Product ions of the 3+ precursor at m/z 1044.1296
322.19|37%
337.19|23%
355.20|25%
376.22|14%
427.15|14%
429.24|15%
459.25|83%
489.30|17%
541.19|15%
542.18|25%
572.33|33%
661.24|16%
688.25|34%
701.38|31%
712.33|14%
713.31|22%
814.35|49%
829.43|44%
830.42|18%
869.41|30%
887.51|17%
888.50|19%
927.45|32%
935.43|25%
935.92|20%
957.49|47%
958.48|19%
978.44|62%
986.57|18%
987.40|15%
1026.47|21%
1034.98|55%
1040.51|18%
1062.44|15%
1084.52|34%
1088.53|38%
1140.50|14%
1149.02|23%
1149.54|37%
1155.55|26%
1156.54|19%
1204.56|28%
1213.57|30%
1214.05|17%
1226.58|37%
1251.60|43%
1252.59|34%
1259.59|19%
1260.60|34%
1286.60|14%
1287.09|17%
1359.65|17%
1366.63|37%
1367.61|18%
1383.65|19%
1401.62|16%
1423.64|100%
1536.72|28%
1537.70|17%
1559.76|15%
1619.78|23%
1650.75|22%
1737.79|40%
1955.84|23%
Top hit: EAEDNFQEVLSMSNLGDYMQQEIHFR
ID confidence: very strong
Runners-up: none
Elemental formula: C134H200N36O47S2
Calculated mass: 3129.3808 Da
Bonds covered: 18 of 25
From protein: Interferon induced protein with tetratricopeptide repeats 1B like 2 (Ifit1bl2, Q3U687)
Residues: 352-377
Measured neutral mass: 3129.367 Da
Order taken from the database: E1-N5, F6-Q7, S11-M12, F25-R26
Explained peaks:
322.19,y(2)
427.15,b(4)-H2O
459.25,y(3)
541.19,b(5)-H2O
542.18,b(5)-NH3
572.33,y(4)
688.25,b(6)-H2O
701.38,y(5)
712.33,y(11)++
829.43,y(6)
869.41,y(14)++
957.49,y(7)
978.44,y(16)++
1026.47,y(17)-NH3++
1034.98,y(17)++
1062.44,b(9)
1084.52,y(18)++
1088.53,y(8)
1140.50,y(19)-NH3++
1149.02,y(19)++
1204.56,y(20)-NH3++
1251.60,y(9)
1286.60,y(21)++
1366.63,y(10)
1423.64,y(11)
1536.72,y(12)
1650.75,y(13)
1737.79,y(14)
1955.84,y(16)
Apparently also in the isolation window: LFC(+57.02)SGTVSSATFLESC(+57.02)GVADLITTC(+57.02)YGGR (3+, m/z 1043.81): y(6) 713.31, y(7) 814.35, y(10) 1155.55, y(11) 1226.58

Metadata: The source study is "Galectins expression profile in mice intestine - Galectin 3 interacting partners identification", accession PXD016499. Sample: Mus musculus. Sample details: strain: C57BL/6; material: jejunum enterocytes. The digest was prepared with trypsin. Fragmentation used: HCD.